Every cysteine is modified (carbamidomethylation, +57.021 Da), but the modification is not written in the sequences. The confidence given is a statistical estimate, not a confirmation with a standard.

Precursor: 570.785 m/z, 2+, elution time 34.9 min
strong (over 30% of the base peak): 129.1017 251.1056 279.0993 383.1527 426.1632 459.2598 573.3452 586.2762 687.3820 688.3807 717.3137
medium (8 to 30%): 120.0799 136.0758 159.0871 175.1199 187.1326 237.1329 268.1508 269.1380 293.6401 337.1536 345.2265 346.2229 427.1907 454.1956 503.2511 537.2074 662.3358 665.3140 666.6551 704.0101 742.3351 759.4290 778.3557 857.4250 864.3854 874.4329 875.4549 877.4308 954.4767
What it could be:
#1 [Gln->pyro-Glu]-QGVDADINGLR: 99%
Modifications: cyclisation to pyroglutamate on the N-terminus; Molecular formula: C47H77N15O18; Explained intensity: 14%; Bond coverage: 3 of 10; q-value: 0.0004; Protein match: Keratin, type I cytoskeletal 9 (KRT9, P35527); Residues: 251-261; Species: Homo sapiens; Order not shown by the fragments: Q1-A5, D6-N8, G9-L10
Ion assignments: {"175.1199": "y1+", "345.2265": "y3+", "687.3820": "y6+", "454.1956": "b5+", "251.1056": "b3-NH3+"}

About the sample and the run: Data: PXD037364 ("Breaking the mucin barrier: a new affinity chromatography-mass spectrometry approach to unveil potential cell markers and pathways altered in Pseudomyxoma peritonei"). The study's record names Homo sapiens and Trypanosoma cruzi cruzi. Enzyme: trypsin. Recorded on TripleTOF 6600.